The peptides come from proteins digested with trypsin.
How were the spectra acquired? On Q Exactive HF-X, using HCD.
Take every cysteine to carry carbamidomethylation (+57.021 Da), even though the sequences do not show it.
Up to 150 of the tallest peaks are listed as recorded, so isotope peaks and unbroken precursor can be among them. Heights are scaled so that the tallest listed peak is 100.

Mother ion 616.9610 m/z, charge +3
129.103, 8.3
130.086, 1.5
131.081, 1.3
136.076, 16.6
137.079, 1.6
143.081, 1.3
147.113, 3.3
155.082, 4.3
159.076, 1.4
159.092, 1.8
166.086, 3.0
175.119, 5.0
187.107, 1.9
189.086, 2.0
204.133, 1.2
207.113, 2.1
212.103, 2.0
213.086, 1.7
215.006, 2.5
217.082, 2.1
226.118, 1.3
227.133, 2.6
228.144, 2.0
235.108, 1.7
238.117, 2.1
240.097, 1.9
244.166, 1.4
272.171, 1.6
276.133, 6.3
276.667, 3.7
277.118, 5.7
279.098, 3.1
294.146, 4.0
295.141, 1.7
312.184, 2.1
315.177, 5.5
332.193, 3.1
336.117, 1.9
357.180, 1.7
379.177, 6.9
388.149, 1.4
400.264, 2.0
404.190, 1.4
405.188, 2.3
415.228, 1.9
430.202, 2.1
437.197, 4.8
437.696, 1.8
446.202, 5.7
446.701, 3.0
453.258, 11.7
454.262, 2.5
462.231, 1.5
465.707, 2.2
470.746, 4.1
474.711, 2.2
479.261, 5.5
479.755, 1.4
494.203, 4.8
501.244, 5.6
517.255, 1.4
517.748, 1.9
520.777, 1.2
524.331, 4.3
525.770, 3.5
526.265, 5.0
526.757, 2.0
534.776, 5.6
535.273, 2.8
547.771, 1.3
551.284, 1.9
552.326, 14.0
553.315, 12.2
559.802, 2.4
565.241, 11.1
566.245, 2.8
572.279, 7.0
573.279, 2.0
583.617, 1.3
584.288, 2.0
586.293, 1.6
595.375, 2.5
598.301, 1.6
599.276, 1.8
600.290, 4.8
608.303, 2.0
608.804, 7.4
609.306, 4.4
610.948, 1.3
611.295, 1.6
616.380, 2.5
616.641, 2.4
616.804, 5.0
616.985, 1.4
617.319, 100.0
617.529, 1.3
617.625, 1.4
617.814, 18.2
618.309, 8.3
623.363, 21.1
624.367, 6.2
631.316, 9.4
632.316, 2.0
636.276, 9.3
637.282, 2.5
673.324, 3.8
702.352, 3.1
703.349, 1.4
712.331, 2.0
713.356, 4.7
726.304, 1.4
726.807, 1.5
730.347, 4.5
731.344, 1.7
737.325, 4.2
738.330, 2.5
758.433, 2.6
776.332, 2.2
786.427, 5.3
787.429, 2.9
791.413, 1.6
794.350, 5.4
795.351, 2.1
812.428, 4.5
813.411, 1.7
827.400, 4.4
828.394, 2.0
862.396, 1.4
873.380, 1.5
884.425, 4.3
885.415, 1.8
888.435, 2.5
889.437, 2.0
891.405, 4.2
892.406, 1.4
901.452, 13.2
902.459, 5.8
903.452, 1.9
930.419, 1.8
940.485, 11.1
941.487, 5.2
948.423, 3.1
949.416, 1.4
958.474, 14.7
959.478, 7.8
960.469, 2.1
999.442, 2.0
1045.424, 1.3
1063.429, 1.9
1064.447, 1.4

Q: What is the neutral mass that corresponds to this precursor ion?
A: Taking the proton mass 1.00728 off the m/z and then multiplying by 3 gives 1847.861 Da.

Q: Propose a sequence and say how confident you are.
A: RAPQVAYDGPGTASDGMR - confident

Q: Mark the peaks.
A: {"131.081": "int GT-CO", "136.076": "Imm-Y", "137.079": "Imm-Y isotope", "155.082": "int GP", "159.076": "int GT", "175.119": "y1+", "207.113": "int AY-CO", "212.103": "int GPG", "226.118": "int PQ", "227.133": "b4++", "228.144": "b2+", "235.108": "int AY", "276.667": "b5++", "279.098": "int YD", "312.184": "b6++", "336.117": "int YDG", "437.197": "y9-H2O++", "437.696": "y9-H2O++ isotope", "446.202": "y9++", "446.701": "y9++ isotope", "453.258": "b4+", "454.262": "b4+ isotope", "465.707": "y10-H2O++", "474.711": "y10++", "524.331": "a5+", "547.771": "b11-H2O++", "552.326": "b5+", "565.241": "y5+", "566.245": "y5+ isotope", "598.301": "b12-H2O++", "623.363": "b6+", "624.367": "b6+ isotope", "636.276": "y6+", "637.282": "y6+ isotope", "737.325": "y7+", "738.330": "y7+ isotope", "758.433": "a7+", "776.332": "y8-H2O+", "786.427": "b7+", "787.429": "b7+ isotope", "794.350": "y8+", "795.351": "y8+ isotope", "873.380": "y9-H2O+", "884.425": "b8-NH3+", "891.405": "y9+", "892.406": "y9+ isotope", "901.452": "b8+", "902.459": "b8+ isotope", "930.419": "y10-H2O+", "948.423": "y10+", "958.474": "b9+", "959.478": "b9+ isotope"}

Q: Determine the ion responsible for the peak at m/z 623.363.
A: The peak at m/z 623.363 is the ion b6+, which here means the first 6 residues (RAPQVA), charge 1+.

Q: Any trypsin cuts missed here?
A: Yes, 1; the enzyme did not cut after R1.

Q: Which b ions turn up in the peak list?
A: b2, b4, b5, b6, b7, b8 and b9.